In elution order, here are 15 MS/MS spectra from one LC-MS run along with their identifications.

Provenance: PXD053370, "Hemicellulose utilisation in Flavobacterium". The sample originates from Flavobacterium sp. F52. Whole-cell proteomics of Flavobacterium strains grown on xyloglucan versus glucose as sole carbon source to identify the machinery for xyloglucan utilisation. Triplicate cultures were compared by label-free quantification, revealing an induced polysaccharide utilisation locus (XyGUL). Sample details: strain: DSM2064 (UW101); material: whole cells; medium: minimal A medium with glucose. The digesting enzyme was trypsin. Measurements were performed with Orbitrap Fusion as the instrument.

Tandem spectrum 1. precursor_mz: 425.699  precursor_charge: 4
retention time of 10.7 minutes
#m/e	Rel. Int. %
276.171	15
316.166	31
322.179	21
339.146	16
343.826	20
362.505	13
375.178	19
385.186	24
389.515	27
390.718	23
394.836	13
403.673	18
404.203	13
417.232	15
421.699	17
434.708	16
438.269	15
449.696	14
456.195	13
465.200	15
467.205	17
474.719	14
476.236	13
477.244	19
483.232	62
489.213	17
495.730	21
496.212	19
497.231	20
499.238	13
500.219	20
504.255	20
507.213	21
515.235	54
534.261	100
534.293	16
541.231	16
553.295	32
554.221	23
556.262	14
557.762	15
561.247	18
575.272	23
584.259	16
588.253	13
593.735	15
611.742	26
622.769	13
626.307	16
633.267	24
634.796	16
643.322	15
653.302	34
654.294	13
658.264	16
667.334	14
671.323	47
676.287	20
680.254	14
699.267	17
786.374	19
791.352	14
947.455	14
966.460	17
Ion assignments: 477.244 -> y4, 534.261 -> b5, 671.323 -> b6 +H, 515.235 -> b9^2 +PM(+15.99)N, 343.826 -> b9^3, 389.515 -> b10^3 +H, 316.166 -> b3-NH3, 653.302 -> b6-H2O, 654.294 -> b6-NH3, 449.696 -> b8-NH3^2
Interpretation: KGFNSHPM(+15.99)NHGGSWK [very likely]

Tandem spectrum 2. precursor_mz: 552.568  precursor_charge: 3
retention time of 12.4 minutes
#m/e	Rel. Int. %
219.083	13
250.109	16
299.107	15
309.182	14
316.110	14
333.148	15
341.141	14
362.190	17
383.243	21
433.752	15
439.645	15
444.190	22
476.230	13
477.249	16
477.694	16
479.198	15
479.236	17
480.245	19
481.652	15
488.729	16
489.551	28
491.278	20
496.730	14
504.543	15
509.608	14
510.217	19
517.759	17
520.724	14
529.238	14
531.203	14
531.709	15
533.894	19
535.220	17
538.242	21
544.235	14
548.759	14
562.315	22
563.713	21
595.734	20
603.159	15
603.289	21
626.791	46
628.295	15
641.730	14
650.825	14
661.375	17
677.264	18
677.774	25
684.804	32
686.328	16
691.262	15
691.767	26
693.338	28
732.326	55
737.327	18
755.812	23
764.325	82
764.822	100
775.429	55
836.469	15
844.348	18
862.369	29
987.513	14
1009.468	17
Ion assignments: 383.243 -> y3 +HVK, 693.338 -> y5 +YM(+15.99), 1009.468 -> y8 +GQM, 626.791 -> y10^2 +DK, 764.325 -> y12^2 +C(+57.02)D, 563.713 -> b10^2, 496.730 -> y8-NH3^2, 732.326 -> y12-CH4SO^2, 755.812 -> y12-NH3^2, 764.822 -> y12^2 isotope
Interpretation: GAC(+57.02)DDKGQMYM(+15.99)HVK [very likely]; or GAC(+57.02)DDKGQM(+15.99)YMHVK [long shot]
These differ only in where the modification sits.

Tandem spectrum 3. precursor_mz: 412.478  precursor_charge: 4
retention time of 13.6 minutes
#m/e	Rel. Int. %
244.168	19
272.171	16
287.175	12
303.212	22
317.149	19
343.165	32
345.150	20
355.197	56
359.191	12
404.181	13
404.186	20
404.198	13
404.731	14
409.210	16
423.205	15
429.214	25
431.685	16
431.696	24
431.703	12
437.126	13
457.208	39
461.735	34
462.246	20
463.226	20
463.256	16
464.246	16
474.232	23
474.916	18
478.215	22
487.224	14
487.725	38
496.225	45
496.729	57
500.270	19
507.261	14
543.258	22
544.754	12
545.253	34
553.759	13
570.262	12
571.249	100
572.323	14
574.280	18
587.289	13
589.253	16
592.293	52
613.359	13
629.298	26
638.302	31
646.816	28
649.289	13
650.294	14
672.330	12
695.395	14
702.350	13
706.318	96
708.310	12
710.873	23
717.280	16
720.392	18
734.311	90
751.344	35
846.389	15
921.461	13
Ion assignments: 463.256 -> y4, 592.293 -> y5 +E, 720.392 -> y6 +K, 921.461 -> y8 +SN, 646.816 -> y11^2 +EEL, 710.873 -> y12^2 +K, 613.359 -> b5, 359.191 -> y3-NH3, 574.280 -> y5-H2O, 409.210 -> y7-NH3^2, 638.302 -> y11-NH3^2, 702.350 -> y12-NH3^2
Interpretation: LLKEELSNKESQTK [near certain]

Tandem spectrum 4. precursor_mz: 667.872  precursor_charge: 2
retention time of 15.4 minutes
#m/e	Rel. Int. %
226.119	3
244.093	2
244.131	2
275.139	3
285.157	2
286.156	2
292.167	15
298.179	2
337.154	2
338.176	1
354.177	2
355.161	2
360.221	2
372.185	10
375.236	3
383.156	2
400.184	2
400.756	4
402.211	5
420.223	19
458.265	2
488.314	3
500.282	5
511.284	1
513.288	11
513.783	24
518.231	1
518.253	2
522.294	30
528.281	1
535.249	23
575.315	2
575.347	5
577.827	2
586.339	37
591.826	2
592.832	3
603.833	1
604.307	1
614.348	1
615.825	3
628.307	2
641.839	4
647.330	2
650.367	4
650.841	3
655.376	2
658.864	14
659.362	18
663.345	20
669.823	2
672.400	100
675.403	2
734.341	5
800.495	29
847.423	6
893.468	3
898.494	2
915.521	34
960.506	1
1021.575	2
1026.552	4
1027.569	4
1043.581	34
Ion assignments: 375.236 -> y3 +SLR, 488.314 -> y4 +L, 575.347 -> y5 +S, 672.400 -> y6 +P, 800.495 -> y7 +K, 400.756 -> y7^2, 915.521 -> y8 +D, 458.265 -> y8^2, 1043.581 -> y9 +Q, 522.294 -> y9^2, 586.339 -> y10^2 +K, 292.167 -> b2 +YK, 420.223 -> b3 +Q, 535.249 -> b4 +D, 663.345 -> b5 +K, 847.423 -> b7 +PS, 960.506 -> b8 +L, 655.376 -> y6-NH3, 898.494 -> y8-NH3, 1026.552 -> y9-NH3, 513.288 -> y9-H2O^2, 513.783 -> y9-NH3^2, 577.827 -> y10-NH3^2, 275.139 -> b2-NH3, 402.211 -> b3-H2O, 518.231 -> b4-NH3, 372.185 -> b6-NH3^2, 658.864 -> precursor-H2O^2, 659.362 -> precursor-NH3^2, 244.093 -> internal-QD, 500.282 -> internal-KQDK
Interpretation: YKQDKPSLSLR [near certain]

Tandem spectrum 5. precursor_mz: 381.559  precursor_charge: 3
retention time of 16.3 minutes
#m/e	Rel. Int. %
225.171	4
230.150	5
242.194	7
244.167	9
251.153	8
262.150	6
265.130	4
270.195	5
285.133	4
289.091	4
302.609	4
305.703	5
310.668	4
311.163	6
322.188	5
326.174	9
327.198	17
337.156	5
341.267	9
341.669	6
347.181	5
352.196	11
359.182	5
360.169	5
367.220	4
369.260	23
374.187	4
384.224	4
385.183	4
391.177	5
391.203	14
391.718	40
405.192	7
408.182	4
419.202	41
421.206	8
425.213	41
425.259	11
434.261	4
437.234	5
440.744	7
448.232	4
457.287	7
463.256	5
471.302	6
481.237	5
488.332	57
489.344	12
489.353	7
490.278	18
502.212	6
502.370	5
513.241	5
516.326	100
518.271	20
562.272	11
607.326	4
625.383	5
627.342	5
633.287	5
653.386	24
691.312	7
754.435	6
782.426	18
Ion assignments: 490.278 -> y4, 627.342 -> y5 +H, 270.195 -> b2 +RI, 369.260 -> b3 +V, 516.326 -> b4 +F, 653.386 -> b5 +H, 327.198 -> b5^2, 782.426 -> b6 +E, 391.718 -> b6^2, 230.150 -> y2-H2O, 242.194 -> a2, 341.267 -> a3, 488.332 -> a4, 754.435 -> a6, 481.237 -> internal-HEIT, 513.241 -> internal-VFHE
Interpretation: RIVFHEITK [near certain]

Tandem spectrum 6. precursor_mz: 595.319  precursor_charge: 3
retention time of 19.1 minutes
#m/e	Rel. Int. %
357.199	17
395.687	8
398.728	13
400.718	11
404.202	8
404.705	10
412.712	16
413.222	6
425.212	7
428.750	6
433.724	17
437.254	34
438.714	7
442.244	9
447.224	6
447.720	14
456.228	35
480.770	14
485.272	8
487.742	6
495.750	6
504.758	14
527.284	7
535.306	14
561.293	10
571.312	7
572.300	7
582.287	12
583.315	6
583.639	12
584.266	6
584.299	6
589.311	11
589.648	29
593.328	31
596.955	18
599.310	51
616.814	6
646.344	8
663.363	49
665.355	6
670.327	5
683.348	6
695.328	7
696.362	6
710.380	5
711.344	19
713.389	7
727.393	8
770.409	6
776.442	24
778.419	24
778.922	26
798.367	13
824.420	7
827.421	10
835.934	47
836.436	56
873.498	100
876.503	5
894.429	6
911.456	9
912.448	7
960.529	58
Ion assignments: 535.306 -> y5, 663.363 -> y6 +Q, 776.442 -> y7 +I, 873.498 -> y8 +P, 437.254 -> y8^2, 960.529 -> y9 +S, 480.770 -> y9^2, 593.328 -> y11^2 +PQ, 778.419 -> y14^2 +KQN, 835.934 -> y15^2 +D, 485.272 -> b4, 599.310 -> b5 +N, 696.362 -> b6 +P, 824.420 -> b7 +Q, 412.712 -> b7^2, 911.456 -> b8 +S, 456.228 -> b8^2, 504.758 -> b9^2 +P, 561.293 -> b10^2 +I, 646.344 -> y6-NH3, 827.421 -> y15-NH3^2, 582.287 -> b5-NH3, 404.202 -> b7-NH3^2, 894.429 -> b8-NH3, 447.224 -> b8-H2O^2, 447.720 -> b8-NH3^2, 495.750 -> b9-H2O^2, 616.814 -> b11-NH3^2, 571.312 -> a5, 589.311 -> precursor-H2O^3, 589.648 -> precursor-NH3^3, 778.922 -> y14^2 isotope, 836.436 -> y15^2 isotope
Interpretation: IDKQNPQSPIQTSLSK [near certain]

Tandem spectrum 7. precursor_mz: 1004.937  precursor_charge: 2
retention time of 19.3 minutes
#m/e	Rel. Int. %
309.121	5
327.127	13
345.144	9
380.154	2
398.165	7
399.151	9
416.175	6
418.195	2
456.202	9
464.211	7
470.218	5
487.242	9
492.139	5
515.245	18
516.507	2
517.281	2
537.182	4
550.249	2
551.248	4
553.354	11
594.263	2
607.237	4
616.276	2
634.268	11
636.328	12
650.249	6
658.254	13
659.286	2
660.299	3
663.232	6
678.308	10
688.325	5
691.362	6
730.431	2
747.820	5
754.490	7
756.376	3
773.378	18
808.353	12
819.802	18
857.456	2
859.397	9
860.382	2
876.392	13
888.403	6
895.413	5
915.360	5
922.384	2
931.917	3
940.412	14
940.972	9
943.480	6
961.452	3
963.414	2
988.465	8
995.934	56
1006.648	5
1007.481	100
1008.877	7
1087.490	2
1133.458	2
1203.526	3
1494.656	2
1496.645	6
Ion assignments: 773.378 -> y6, 888.403 -> y7 +D, 1087.490 -> y9 +AQ, 1494.656 -> y12 +YED, 747.820 -> y12^2, 876.392 -> y15^2 +SAV, 940.412 -> y16^2 +Q, 345.144 -> b3 +EQS, 416.175 -> b4 +A, 515.245 -> b5 +V, 678.308 -> b6 +Y, 922.384 -> b8 +ED, 931.917 -> y16-NH3^2, 327.127 -> b3-H2O, 398.165 -> b4-H2O, 399.151 -> b4-NH3, 660.299 -> b6-H2O, 995.934 -> precursor-H2O^2
Interpretation: EQSAVYEDAQDGYDYKK [near certain]

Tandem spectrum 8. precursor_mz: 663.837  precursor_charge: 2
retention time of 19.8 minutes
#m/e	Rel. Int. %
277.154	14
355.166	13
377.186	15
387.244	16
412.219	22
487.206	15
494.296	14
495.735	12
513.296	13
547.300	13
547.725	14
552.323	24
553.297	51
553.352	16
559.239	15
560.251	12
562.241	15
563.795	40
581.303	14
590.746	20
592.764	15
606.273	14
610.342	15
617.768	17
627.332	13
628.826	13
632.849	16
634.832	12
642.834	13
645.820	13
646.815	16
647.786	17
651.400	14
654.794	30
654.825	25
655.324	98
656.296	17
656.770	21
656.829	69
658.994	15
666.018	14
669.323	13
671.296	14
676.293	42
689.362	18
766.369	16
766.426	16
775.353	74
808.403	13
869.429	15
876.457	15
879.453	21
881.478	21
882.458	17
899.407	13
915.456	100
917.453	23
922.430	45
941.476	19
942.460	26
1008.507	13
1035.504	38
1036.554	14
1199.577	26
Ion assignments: 562.241 -> y5, 676.293 -> y6 +N, 775.353 -> y7 +V, 922.430 -> y8 +F, 1035.504 -> y9 +L, 552.323 -> b4, 879.453 -> b7 +VNN, 1008.507 -> b8 +E, 387.244 -> b3-H2O, 654.825 -> precursor-H2O^2, 655.324 -> precursor-NH3^2
Interpretation: KYLFVNNEDGK [near certain]

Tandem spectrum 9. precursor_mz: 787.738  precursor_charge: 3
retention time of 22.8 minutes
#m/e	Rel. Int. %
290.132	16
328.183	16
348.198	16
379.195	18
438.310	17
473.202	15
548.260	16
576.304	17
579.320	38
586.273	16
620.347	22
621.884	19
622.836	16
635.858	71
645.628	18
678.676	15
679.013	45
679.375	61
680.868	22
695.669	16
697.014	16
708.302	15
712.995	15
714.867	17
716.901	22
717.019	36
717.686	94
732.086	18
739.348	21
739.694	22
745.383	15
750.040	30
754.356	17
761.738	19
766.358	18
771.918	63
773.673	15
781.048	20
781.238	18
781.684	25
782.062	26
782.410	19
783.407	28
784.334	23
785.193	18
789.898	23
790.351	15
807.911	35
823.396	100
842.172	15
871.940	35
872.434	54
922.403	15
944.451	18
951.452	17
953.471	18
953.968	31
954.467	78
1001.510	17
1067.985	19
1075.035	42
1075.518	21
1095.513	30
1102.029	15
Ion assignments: 576.304 -> y5, 714.867 -> y13^2, 871.940 -> y16^2 +EAN, 953.471 -> y17^2 +Y, 1075.035 -> y19^2 +DK, 717.019 -> y19^3, 328.183 -> b3 +LVD, 944.451 -> y17-H2O^2, 782.062 -> precursor-NH3^3, 872.434 -> y16^2 isotope, 953.968 -> y17^2 isotope
Interpretation: LVDKYEANSANPVRVENLSDK [very likely]

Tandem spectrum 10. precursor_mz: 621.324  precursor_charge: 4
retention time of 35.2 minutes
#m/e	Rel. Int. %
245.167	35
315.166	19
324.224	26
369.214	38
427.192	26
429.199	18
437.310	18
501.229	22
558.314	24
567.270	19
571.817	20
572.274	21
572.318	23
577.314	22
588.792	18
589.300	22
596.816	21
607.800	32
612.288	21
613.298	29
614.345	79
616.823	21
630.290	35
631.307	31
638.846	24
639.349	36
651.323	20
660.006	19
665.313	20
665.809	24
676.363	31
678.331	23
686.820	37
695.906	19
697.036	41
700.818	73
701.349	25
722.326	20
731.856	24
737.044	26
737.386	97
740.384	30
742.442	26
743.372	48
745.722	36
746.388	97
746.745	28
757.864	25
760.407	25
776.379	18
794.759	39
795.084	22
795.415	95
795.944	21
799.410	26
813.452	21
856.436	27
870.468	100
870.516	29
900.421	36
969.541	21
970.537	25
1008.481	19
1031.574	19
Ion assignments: 813.452 -> y6, 870.468 -> y7 +G, 969.541 -> y8 +V, 856.436 -> y15^2, 900.421 -> b9, 572.274 -> b11^2 +KD, 665.313 -> b13^2 +DA, 700.818 -> b14^2 +A, 616.823 -> precursor-H2O^4, 665.809 -> b13^2 isotope, 970.537 -> y8 isotope
Interpretation: HAASVTFGEKDDAAIVGYFVEKK [very likely]

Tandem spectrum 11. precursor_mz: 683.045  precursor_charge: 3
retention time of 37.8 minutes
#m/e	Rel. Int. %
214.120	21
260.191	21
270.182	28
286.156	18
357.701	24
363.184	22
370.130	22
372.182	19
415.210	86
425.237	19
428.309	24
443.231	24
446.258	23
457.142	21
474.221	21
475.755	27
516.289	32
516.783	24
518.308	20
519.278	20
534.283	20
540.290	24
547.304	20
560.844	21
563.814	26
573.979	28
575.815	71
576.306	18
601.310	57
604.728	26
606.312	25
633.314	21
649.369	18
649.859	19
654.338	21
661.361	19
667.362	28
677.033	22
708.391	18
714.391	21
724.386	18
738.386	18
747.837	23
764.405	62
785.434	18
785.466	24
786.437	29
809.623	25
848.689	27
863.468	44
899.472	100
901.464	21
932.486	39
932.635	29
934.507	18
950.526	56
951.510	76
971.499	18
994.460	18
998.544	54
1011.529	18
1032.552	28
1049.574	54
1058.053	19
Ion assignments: 415.210 -> y3 +HMK, 601.310 -> y5 +SV, 714.391 -> y6 +L, 357.701 -> y6^2, 785.434 -> y7 +A, 899.472 -> y8 +N, 998.544 -> y9 +V, 764.405 -> b9, 863.468 -> b10 +V, 475.755 -> b11^2 +S, 1049.574 -> b12 +V, 667.362 -> b15^2 +VNA, 932.486 -> b11-H2O, 516.289 -> b12-H2O^2, 677.033 -> precursor-H2O^3, 214.120 -> internal-GVG
Interpretation: VSGGLHGVGVSVVNALSVHMK [very likely]

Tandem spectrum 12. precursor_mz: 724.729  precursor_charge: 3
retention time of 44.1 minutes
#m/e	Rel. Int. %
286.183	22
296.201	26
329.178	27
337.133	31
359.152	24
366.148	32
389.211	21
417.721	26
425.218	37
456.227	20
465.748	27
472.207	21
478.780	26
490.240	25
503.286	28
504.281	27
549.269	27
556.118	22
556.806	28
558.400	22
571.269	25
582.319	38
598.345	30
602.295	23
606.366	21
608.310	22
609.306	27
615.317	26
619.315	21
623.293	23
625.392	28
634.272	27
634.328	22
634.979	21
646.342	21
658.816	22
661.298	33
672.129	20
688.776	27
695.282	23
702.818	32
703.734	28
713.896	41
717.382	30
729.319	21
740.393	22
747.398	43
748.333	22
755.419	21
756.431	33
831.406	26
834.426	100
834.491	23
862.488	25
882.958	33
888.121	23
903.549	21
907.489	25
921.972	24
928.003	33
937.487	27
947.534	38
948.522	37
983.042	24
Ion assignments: 503.286 -> y4, 747.398 -> y6 +PF, 834.426 -> y7 +S, 417.721 -> y7^2, 947.534 -> y8 +I, 755.419 -> b7, 556.806 -> b10^2 +VEE, 465.748 -> y8-NH3^2
Interpretation: KVEGIEVVEEIISPFDLQK [very likely]

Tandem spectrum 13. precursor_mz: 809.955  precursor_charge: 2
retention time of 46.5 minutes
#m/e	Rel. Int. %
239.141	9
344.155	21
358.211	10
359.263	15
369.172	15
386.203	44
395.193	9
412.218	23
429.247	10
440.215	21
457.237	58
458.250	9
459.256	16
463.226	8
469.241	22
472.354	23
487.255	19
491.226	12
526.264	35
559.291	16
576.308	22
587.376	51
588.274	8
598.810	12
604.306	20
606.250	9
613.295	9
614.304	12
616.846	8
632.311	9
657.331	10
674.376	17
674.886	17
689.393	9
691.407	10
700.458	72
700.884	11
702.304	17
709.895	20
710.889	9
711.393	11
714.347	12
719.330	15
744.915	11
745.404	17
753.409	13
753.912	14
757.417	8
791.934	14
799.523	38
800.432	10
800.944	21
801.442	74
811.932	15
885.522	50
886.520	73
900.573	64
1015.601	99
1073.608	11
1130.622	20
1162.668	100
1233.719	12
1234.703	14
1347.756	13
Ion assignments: 359.263 -> y3 +VLK, 472.354 -> y4 +I, 587.376 -> y5 +D, 700.458 -> y6 +I, 799.523 -> y7 +V, 900.573 -> y8 +T, 1015.601 -> y9 +D, 1162.668 -> y10 +F, 1233.719 -> y11 +A, 1347.756 -> y12 +N, 674.376 -> y12^2, 709.895 -> y13^2 +A, 753.409 -> y14^2 +S, 386.203 -> b4, 457.237 -> b5 +A, 604.306 -> b6 +F, 719.330 -> b7 +D, 700.884 -> y13-H2O^2, 369.172 -> b4-NH3, 440.215 -> b5-NH3, 702.304 -> b7-NH3, 429.247 -> a5, 576.308 -> a6, 800.944 -> precursor-H2O^2, 801.442 -> precursor-NH3^2, 344.155 -> internal-SANA, 753.912 -> y14^2 isotope
Interpretation: LSANAFDTVIDIVLK [near certain]

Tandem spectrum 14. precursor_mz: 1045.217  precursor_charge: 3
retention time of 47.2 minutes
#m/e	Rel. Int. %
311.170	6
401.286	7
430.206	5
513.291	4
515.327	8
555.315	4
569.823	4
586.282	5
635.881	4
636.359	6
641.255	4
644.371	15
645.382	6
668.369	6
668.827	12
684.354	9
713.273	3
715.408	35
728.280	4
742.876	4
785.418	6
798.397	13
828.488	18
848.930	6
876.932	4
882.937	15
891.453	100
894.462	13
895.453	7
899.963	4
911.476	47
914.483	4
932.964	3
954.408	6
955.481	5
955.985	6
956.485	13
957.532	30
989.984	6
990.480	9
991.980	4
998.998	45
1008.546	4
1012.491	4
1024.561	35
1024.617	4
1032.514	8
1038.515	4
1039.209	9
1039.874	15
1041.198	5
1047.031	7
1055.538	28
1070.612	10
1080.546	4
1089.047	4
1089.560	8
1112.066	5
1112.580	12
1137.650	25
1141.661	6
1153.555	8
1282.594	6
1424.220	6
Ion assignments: 401.286 -> y3 +LIR, 515.327 -> y4 +N, 644.371 -> y5 +E, 715.408 -> y6 +A, 828.488 -> y7 +I, 957.532 -> y8 +E, 1070.612 -> y9 +L, 1141.661 -> y10 +A, 785.418 -> y14^2, 891.453 -> y16^2 +PD, 955.481 -> y17^2 +Q, 998.998 -> y18^2 +S, 1055.538 -> y19^2 +I, 555.315 -> b5, 684.354 -> b6 +E, 798.397 -> b7 +N, 911.476 -> b8 +L, 1024.561 -> b9 +I, 1137.650 -> b10 +I, 882.937 -> y16-NH3^2, 989.984 -> y18-H2O^2, 990.480 -> y18-NH3^2, 1047.031 -> y19-NH3^2, 894.462 -> b8-NH3, 1039.209 -> precursor-H2O^3, 641.255 -> internal-PDNGEQ, 955.985 -> y17^2 isotope, 956.485 -> y17^2 2nd isotope
Interpretation: LNVDIENLIISQPDNGEQALEIAENLIR [near certain]

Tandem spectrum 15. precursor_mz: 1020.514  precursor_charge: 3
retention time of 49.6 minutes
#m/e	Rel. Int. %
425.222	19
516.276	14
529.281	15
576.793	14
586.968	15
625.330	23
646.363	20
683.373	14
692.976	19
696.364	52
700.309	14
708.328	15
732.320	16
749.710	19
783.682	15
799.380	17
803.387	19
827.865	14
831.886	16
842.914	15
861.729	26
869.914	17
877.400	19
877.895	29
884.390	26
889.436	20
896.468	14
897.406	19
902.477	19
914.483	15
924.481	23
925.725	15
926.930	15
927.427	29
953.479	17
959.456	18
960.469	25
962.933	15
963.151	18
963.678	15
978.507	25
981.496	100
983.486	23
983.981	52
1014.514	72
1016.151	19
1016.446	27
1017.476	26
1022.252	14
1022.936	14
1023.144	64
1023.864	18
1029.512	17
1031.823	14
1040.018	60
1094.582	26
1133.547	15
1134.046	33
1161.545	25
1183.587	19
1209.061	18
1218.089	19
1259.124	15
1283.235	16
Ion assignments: 625.330 -> y5, 696.364 -> y6 +A, 924.481 -> y8 +EV, 981.496 -> y9 +G, 1094.582 -> y10 +L, 732.320 -> b6, 827.865 -> b13^2, 877.400 -> b14^2 +V, 926.930 -> b15^2 +V, 983.486 -> b16^2 +L, 1040.018 -> b17^2 +L, 1218.089 -> b21^2, 1014.514 -> precursor-H2O^3, 877.895 -> b14^2 isotope, 927.427 -> b15^2 isotope, 983.981 -> b16^2 isotope
Interpretation: EMLDKDPYFEEKEVVLLGEVATVSYR [very likely]